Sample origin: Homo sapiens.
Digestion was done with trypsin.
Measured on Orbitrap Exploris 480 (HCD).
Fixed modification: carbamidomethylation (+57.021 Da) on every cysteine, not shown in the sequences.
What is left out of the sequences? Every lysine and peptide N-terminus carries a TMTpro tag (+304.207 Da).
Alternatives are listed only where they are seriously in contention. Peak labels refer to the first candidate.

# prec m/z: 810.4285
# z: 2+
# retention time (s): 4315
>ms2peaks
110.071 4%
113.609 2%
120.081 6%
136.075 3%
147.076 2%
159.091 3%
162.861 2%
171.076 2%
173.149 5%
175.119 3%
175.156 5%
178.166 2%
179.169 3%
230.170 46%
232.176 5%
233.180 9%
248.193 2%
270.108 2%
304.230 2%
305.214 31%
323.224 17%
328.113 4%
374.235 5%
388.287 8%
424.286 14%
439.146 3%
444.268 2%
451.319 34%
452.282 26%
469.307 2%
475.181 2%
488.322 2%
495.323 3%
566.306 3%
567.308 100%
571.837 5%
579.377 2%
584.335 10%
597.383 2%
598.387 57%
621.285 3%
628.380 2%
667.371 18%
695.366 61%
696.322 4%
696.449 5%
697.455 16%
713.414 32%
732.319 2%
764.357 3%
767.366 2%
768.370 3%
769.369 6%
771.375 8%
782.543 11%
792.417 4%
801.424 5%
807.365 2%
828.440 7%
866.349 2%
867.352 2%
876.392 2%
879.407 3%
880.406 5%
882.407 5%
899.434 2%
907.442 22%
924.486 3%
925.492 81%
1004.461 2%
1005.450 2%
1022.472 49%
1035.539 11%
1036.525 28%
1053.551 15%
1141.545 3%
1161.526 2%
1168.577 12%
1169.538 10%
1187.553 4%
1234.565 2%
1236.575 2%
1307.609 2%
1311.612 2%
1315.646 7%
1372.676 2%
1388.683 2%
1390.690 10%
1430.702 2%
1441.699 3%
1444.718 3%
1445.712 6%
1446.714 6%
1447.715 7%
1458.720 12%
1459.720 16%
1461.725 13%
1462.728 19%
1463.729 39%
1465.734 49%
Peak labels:
  567.308 b2
  925.492 y5
  695.366 b3
  598.387 y2
  1022.472 b6
  451.319 y1
  713.414 y3
  305.214 whole tag
  1036.525 y6-NH3
  452.282 b1
  907.442 b5
  667.371 a3
  1053.551 y6
  424.286 a1
  1168.577 y7
  1035.539 y6-H2O
  1169.538 b7
  828.440 y4
  120.081 imm(F)
  801.424 p-H2O++
  328.113 internal PDD
  792.417 b4
  1141.545 a7
  1004.461 b6-H2O
  475.181 internal PDDF
  1005.450 b6-NH3
Proposed peptide: FDQPDDFK (0.99)
Mods: only the fixed ones; Molecular formula: C62[13C]14H112N12[15N]4O22; Monoisotopic mass: 1618.8488 Da; Intensity explained: 58%; Backbone bonds with an ion: 7 of 7; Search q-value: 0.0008; From protein: Basement membrane-specific heparan sulfate proteoglycan core protein (HSPG2, P98160); Location: 544-551; Order not shown by the fragments: none